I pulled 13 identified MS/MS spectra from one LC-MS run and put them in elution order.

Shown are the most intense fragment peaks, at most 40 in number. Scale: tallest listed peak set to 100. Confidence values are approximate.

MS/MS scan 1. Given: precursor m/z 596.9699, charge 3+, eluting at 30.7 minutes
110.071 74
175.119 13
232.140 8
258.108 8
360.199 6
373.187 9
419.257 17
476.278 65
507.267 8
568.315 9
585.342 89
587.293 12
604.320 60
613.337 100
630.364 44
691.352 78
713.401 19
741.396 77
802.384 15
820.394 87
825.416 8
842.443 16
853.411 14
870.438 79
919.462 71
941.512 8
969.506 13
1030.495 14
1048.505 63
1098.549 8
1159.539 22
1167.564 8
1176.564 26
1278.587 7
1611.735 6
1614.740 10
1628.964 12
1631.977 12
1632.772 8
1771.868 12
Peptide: (tmtpro)-NGHQEVESPFQGR
Reliability: 0.99
Molecular formula: C70[13C]7H118N22[15N]2O25 | Share of listed intensity explained: 90% | Backbone bonds with an ion: 12 of 12 | Protein match: Sodium channel regulatory subunit beta-3 (Scn3b, Q9JK00) | Position in protein: 79-91
Fragment matches:
613.337,b_3+
585.342,a_3+
820.394,y_7+
870.438,b_5+
691.352,y_6+
741.396,b_4+
110.071,imm. H
919.462,y_8+
476.278,b_2+
1048.505,y_9+
604.320,y_5+
1176.564,y_10+
1159.539,y_10-NH3+
713.401,a_4+
419.257,b_1+
842.443,a_5+
802.384,y_7-H2O+
1030.495,y_9-H2O+
853.411,b_5-NH3+
969.506,b_6+
175.119,y_1+
587.293,y_5-NH3+
373.187,internal PFQ
258.108,internal QE
1098.549,b_7+
1167.564,b_8-H2O+
507.267,y_4+
941.512,a_6+
232.140,y_2+
360.199,y_3+

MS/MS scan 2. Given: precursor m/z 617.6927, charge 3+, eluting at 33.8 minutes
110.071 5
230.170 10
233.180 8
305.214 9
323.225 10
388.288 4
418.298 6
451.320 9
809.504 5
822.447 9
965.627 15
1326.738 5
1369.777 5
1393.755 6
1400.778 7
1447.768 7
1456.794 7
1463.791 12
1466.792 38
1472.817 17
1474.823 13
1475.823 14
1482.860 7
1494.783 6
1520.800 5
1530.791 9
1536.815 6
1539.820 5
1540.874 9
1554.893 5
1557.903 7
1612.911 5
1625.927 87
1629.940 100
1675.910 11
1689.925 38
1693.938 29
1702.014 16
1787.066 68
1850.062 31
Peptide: (tmtpro)-LK(tmtpro)DC(cam)M(ox)QK(tmtpro)
Reliability: 0.90
Molecular formula: C61[13C]21H142N14[15N]6O22S2 | Share of listed intensity explained: 9% | Backbone bonds with an ion: 3 of 6 | Protein match: Microtubule-actin cross-linking factor 1 (Macf1, D3ZHV2) | Position in protein: 2836-2842
Fragment matches:
965.627,b_3+
305.214,cleaved tag
822.447,y_4-CH4SO+
451.320,y_1+
1400.778,b_6+
418.298,b_1+
1369.777,y_6-CH4SO+

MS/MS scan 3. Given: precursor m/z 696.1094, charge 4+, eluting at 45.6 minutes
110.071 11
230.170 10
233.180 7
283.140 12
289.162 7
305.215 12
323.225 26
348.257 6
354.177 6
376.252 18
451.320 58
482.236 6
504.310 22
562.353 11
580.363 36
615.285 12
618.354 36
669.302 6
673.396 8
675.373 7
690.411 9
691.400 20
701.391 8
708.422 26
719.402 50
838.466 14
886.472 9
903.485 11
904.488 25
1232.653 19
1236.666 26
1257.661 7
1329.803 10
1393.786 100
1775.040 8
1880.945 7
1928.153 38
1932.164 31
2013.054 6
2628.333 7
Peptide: (tmtpro)-AQNTPSPGQAQADSSSLEQEK(tmtpro)
Reliability: 0.90
Molecular formula: C103[13C]14H191N29[15N]4O44 | Share of listed intensity explained: 46% | Backbone bonds with an ion: 8 of 20
Fragment matches:
451.320,y_1+
719.402,b_4+
580.363,y_2+
618.354,b_3+
708.422,y_3+
504.310,b_2+
691.400,y_3-NH3+
376.252,b_1+
283.140,internal PGQ
305.215,cleaved tag
562.353,y_2-H2O+
903.485,b_6+
690.411,y_3-H2O+
701.391,b_4-H2O+
482.236,internal PGQAQ
348.257,a_1+
354.177,internal PGQA

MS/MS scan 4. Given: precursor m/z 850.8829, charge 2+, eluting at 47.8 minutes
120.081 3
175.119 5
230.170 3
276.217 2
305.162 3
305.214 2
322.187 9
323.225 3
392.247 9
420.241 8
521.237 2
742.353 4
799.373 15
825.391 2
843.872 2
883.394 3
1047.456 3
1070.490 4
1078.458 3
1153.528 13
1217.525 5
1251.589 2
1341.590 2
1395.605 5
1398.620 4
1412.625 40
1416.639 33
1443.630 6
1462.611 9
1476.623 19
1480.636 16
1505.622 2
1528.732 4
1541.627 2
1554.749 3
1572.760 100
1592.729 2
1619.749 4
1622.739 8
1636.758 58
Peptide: (tmtpro)-DM(ox)SGTM(ox)GFSEFR
Reliability: 0.90
Molecular formula: C65[13C]7H110N16[15N]2O25S2 | Share of listed intensity explained: 13% | Backbone bonds with an ion: 5 of 11 | Protein match: Sorcin (Sri, A0ABK0LNI2) | Position in protein: 125-136
Fragment matches:
392.247,a_1+
322.187,y_2+
420.241,b_1+
1217.525,y_11-CH4SO+
175.119,y_1+
1070.490,y_10-CH4SO+
742.353,y_6+
1047.456,y_9+
305.162,y_2-NH3+
120.081,imm. F
521.237,y_4-NH3+
825.391,y_7-CH4SO+
305.214,cleaved tag

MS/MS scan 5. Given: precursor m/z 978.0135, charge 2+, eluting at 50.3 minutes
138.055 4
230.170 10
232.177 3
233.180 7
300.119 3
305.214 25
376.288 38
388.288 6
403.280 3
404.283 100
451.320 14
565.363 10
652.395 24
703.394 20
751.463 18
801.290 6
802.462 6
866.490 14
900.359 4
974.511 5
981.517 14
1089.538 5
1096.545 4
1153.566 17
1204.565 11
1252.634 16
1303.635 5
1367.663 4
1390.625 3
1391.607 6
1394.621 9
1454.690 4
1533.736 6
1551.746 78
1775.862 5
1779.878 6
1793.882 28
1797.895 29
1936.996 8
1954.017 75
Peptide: (tmtpro)-VPSDVGDDDVSNK(tmtpro)
Reliability: 0.99
Molecular formula: C70[13C]14H137N17[15N]4O31 | Share of listed intensity explained: 68% | Backbone bonds with an ion: 12 of 12 | Protein match: Syndecan-4 (Sdc4, P34901) | Position in protein: 120-132
Fragment matches:
404.283,b_1+
1551.746,y_12+
376.288,a_1+
305.214,cleaved tag
652.395,y_3+
703.394,b_4+
751.463,y_4+
1153.566,y_8+
1252.634,y_9+
981.517,y_6+
866.490,y_5+
451.320,y_1+
1204.565,b_9+
565.363,y_2+
802.462,b_5+
1533.736,y_12-H2O+
974.511,b_7+
1089.538,b_8+
1303.635,b_10+
1367.663,y_10+
1454.690,y_11+
1096.545,y_7+
300.119,internal PSD

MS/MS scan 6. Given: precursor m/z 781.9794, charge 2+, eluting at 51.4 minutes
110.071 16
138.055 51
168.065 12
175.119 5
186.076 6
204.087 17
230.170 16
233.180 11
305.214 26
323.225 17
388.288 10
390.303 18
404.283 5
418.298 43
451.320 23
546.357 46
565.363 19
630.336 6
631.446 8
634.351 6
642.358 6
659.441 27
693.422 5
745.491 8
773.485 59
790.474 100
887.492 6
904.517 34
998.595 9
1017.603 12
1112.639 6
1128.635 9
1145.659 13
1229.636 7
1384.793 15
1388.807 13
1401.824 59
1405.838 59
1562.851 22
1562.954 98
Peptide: (tmtpro)-IQINPQNK(tmtpro)
Reliability: 0.99
Molecular formula: C57[13C]14H121N15[15N]4O19 | Share of listed intensity explained: 61% | Backbone bonds with an ion: 7 of 7 | Protein match: Dolichyl-diphosphooligosaccharide--protein glycosyltransferase subunit DAD1 (Dad1, P61805) | Position in protein: 75-82
Fragment matches:
790.474,y_4+
1562.954,parent+
773.485,b_4+
546.357,b_2+
418.298,b_1+
904.517,y_5+
659.441,b_3+
305.214,cleaved tag
451.320,y_1+
565.363,y_2+
390.303,a_1+
1145.659,y_7+
1017.603,y_6+
998.595,b_6+
1128.635,y_7-NH3+
745.491,a_4+
631.446,a_3+
887.492,y_5-NH3+
1112.639,b_7+
693.422,y_3+

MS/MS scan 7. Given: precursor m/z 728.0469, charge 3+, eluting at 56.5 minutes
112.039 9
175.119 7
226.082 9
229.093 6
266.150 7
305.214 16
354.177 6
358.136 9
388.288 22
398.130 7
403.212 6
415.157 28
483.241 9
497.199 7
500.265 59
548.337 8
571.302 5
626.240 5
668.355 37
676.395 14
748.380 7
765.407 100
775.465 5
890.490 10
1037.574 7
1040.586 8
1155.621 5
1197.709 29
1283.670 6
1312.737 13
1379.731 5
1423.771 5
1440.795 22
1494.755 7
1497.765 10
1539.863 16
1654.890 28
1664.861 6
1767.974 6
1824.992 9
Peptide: (ac)-SNNGLDVQDK(tmtpro)PPAPPMR
Reliability: 0.99
Molecular formula: C87[13C]7H153N25[15N]2O30S | Share of listed intensity explained: 83% | Backbone bonds with an ion: 13 of 16
Fragment matches:
765.407,y_7+
500.265,y_4+
668.355,y_6+
1197.709,y_8+
1654.890,y_12+
415.157,b_4+
1440.795,y_10+
1539.863,y_11+
305.214,cleaved tag
676.395,internal QDK(tmtpro)
1312.737,y_9+
1824.992,y_14+
226.082,b_2-H2O+
483.241,y_4-NH3+
358.136,b_3+
548.337,internal DK(tmtpro)
266.150,internal PPA
748.380,y_7-NH3+
175.119,y_1+
398.130,b_4-NH3+
1664.861,b_13-H2O+
1767.974,y_13+
229.093,internal NN
403.212,y_3+
626.240,b_6-NH3+
775.465,internal VQDK(tmtpro)
571.302,y_5+
1423.771,y_10-NH3+

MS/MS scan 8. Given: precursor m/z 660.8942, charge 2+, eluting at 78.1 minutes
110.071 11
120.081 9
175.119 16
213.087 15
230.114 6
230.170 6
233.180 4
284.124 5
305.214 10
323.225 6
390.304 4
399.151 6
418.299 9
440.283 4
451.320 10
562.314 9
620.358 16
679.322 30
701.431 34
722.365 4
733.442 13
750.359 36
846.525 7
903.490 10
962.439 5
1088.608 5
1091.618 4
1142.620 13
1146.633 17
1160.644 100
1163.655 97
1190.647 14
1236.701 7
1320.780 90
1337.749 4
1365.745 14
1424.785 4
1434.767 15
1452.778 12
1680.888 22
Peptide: (tmtpro)-ISDILNSVR
Reliability: 0.99
Molecular formula: C51[13C]7H102N14[15N]2O18 | Share of listed intensity explained: 30% | Backbone bonds with an ion: 5 of 8
Fragment matches:
1320.780,parent+
701.431,y_6+
175.119,y_1+
620.358,b_3+
733.442,b_4+
903.490,y_8+
305.214,cleaved tag
418.299,b_1+
846.525,b_5+
390.304,a_1+

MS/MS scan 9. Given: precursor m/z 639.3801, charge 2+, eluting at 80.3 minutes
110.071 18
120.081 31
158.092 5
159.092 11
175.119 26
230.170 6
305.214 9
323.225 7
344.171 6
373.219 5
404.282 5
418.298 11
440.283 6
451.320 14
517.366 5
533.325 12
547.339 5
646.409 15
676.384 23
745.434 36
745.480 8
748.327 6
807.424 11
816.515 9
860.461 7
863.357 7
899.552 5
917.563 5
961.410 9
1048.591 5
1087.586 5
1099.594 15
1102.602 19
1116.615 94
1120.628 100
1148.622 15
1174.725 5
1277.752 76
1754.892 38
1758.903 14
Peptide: (tmtpro)-LDLVATWR
Reliability: 0.99
Molecular formula: C53[13C]7H97N13[15N]2O15 | Share of listed intensity explained: 35% | Backbone bonds with an ion: 7 of 7 | Protein match: Potassium voltage-gated channel subfamily KQT member 3 (Kcnq3, O88944) | Position in protein: 394-401
Fragment matches:
1277.752,parent+
745.434,y_6+
175.119,y_1+
646.409,b_3+
533.325,b_2+
159.092,imm. W
418.298,b_1+
305.214,cleaved tag
816.515,b_5+
745.480,b_4+
860.461,y_7+
344.171,y_2-NH3+
373.219,y_6++
917.563,b_6+
158.092,y_1-NH3+
899.552,b_6-H2O+

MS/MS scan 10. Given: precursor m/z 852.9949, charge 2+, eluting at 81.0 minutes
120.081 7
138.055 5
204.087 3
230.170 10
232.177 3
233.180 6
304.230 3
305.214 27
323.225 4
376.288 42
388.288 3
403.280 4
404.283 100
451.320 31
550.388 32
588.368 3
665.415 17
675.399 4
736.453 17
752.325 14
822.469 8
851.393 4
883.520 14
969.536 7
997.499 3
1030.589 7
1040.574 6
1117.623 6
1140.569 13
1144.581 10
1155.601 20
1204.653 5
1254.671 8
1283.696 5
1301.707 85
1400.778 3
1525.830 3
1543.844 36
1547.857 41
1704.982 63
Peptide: (tmtpro)-VPSSFFADVK(tmtpro)
Reliability: 0.99
Molecular formula: C68[13C]14H127N13[15N]4O21 | Share of listed intensity explained: 75% | Backbone bonds with an ion: 9 of 9 | Protein match: Receptor-type tyrosine-protein phosphatase N2 (Ptprn2, Q63475) | Position in protein: 528-537
Fragment matches:
404.283,b_1+
1301.707,y_9+
1704.982,parent+
376.288,a_1+
550.388,y_2+
451.320,y_1+
305.214,cleaved tag
1155.601,b_8+
665.415,y_3+
736.453,y_4+
883.520,y_5+
822.469,b_5+
1254.671,b_9+
1030.589,y_6+
969.536,b_6+
120.081,imm. F
1117.623,y_7+
1040.574,b_7+
1283.696,y_9-H2O+
1204.653,y_8+
675.399,b_4+
588.368,b_3+

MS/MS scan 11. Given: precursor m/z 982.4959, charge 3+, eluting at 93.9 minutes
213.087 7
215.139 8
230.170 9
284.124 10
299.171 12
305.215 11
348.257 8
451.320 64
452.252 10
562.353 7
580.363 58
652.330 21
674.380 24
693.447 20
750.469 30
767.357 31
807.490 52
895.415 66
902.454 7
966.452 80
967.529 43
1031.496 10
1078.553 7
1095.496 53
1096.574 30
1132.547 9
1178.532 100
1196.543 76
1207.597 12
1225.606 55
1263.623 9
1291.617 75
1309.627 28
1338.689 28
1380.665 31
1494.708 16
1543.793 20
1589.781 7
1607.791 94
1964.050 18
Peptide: (tmtpro)-M(ox)AEDQAETIANLIEEC(cam)GGLEK(tmtpro)
Reliability: 0.99
Molecular formula: C111[13C]14H207N27[15N]4O45S2 | Share of listed intensity explained: 91% | Backbone bonds with an ion: 18 of 20 | Protein match: Karyopherin subunit alpha 4 (Kpna4, F7FQB8) | Position in protein: 541-561
Fragment matches:
1178.532,b_8-H2O+
1607.791,b_12+
966.452,b_6+
1196.543,b_8+
1291.617,b_9-H2O+
895.415,b_5+
451.320,y_1+
580.363,y_2+
1225.606,y_8+
1095.496,b_7+
807.490,y_5+
967.529,y_6+
767.357,b_4+
1380.665,b_10+
750.469,y_4+
1309.627,b_9+
1338.689,y_9+
652.330,b_3+
1543.793,b_12-CH4SO+
693.447,y_3+
1494.708,b_11+
299.171,internal IAN
1207.597,y_8-H2O+
305.215,cleaved tag
452.252,b_1+
1031.496,b_7-CH4SO+
1132.547,b_8-CH4SO+
215.139,internal TI
562.353,y_2-H2O+
902.454,b_6-CH4SO+
1589.781,b_12-H2O+
1078.553,y_7-H2O+

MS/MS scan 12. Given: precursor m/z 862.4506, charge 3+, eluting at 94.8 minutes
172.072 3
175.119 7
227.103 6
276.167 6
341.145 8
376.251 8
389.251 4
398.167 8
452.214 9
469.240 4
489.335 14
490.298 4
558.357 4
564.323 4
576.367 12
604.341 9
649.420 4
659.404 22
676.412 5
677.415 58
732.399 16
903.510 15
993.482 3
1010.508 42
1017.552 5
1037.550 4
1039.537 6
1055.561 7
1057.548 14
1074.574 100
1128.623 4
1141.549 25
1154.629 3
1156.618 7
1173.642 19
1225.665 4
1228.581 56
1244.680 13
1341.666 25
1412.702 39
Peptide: (tmtpro)-ALSTPENGVALSMFMQNTLTR
Reliability: 0.99
Molecular formula: C105[13C]7H186N28[15N]2O35S2 | Share of listed intensity explained: 92% | Backbone bonds with an ion: 18 of 20 | Protein match: Ethylmalonyl-CoA decarboxylase (Echdc1, Q6AYG5) | Position in protein: 114-134
Fragment matches:
1074.574,b_8+
677.415,b_4+
1228.581,y_10+
1010.508,y_8+
1412.702,y_12+
1141.549,y_9+
1341.666,y_11+
659.404,b_4-H2O+
1173.642,b_9+
732.399,y_6+
903.510,b_6+
1057.548,b_8-NH3+
489.335,b_2+
1244.680,b_10+
576.367,b_3+
604.341,y_5+
398.167,internal PENG
341.145,internal PEN
376.251,b_1+
1156.618,b_9-NH3+
175.119,y_1+
276.167,y_2+
227.103,internal PE
1017.552,b_7+
389.251,y_3+
490.298,y_4+
649.420,a_4+
558.357,b_3-H2O+
172.072,internal NG
993.482,y_8-NH3+

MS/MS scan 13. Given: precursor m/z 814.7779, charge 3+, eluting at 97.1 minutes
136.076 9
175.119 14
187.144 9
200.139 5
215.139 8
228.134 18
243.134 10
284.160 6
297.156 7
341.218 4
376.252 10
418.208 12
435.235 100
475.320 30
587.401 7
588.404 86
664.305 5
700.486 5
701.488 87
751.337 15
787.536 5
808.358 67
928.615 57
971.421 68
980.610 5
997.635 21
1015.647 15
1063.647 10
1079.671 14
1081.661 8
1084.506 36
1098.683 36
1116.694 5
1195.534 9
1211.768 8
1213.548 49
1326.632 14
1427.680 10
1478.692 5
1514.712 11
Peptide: (tmtpro)-AVLLNLSTIELYGSNDPYR
Reliability: 0.99
Molecular formula: C104[13C]7H177N25[15N]2O34 | Share of listed intensity explained: 92% | Backbone bonds with an ion: 15 of 18 | Protein match: Syntaxin-binding protein 5 (Stxbp5, Q9WU70) | Position in protein: 662-680
Fragment matches:
435.235,y_3+
701.488,b_4+
588.404,b_3+
971.421,y_8+
808.358,y_7+
928.615,b_6+
1213.548,y_10+
1098.683,b_8-H2O+
1084.506,y_9+
475.320,b_2+
997.635,b_7-H2O+
228.134,internal LN
1015.647,b_7+
751.337,y_6+
175.119,y_1+
1326.632,y_11+
418.208,y_3-NH3+
1514.712,y_13+
1427.680,y_12+
376.252,b_1+
243.134,internal IE
187.144,internal TI-CO
1195.534,y_10-H2O+
136.076,imm. Y
215.139,internal TI
1211.768,b_9-H2O+
200.139,internal LN-CO
1116.694,b_8+
664.305,y_5+
341.218,internal LLN

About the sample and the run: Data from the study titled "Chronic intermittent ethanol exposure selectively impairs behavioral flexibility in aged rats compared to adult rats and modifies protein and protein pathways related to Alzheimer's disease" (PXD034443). Sample from Rattus norvegicus. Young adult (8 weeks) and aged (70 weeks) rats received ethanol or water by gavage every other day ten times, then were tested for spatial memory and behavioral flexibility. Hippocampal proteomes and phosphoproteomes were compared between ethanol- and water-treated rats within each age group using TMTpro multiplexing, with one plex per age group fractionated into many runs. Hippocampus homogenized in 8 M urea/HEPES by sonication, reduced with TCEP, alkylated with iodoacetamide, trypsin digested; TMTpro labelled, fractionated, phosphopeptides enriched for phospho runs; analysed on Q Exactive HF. Sample details: material: hippocampus; time: aged (70 weeks old at start); tmt mix: ethanol gavage and water gavage rats; fraction: 14. Peptides were produced with trypsin as the protease. The measurements were made on Q Exactive HF.